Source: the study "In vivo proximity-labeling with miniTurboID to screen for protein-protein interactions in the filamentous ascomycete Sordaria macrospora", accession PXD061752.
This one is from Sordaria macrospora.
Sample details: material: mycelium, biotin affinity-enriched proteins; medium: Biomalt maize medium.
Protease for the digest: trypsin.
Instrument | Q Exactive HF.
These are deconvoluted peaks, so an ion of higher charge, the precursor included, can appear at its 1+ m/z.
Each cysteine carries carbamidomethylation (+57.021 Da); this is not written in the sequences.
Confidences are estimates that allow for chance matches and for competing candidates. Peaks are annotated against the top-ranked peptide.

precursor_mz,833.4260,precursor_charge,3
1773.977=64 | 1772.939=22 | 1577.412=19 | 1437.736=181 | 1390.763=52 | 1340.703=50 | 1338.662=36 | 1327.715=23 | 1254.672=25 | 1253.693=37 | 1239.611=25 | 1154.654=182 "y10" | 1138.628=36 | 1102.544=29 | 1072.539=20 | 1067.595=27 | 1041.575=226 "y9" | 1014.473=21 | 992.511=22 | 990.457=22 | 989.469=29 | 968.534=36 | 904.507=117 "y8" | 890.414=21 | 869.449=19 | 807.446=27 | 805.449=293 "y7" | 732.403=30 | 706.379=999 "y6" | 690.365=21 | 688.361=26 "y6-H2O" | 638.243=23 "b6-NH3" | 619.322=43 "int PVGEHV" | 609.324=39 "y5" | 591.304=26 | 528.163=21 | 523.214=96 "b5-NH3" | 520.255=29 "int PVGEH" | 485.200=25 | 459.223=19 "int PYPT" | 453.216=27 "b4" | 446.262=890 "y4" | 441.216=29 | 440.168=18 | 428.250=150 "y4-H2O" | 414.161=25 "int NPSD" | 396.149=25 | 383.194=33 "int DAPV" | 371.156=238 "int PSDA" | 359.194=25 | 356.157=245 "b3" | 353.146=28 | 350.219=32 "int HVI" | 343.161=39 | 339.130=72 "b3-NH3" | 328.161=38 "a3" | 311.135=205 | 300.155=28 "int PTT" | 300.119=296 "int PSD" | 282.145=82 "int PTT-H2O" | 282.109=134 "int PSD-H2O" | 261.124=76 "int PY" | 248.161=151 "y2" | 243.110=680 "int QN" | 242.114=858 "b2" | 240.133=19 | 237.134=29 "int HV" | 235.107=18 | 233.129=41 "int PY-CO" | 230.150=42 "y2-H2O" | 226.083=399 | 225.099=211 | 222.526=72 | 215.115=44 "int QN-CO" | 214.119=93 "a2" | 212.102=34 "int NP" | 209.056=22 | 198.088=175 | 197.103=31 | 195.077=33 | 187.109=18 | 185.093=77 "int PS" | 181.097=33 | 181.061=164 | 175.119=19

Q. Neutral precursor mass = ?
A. 2497.256 Da, which is the difference m/z − 1.00728 multiplied by 3.

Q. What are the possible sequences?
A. (ac)-AQNPSDAPVGEHVIHVVPYPTTK
Conf.: secure

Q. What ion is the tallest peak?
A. The peak at m/z 706.379 belongs to y6, i.e. the last 6 residues (PYPTTK), charge 1+.

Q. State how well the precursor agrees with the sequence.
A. The computed m/z is 833.4273; the error is therefore -1.6 ppm.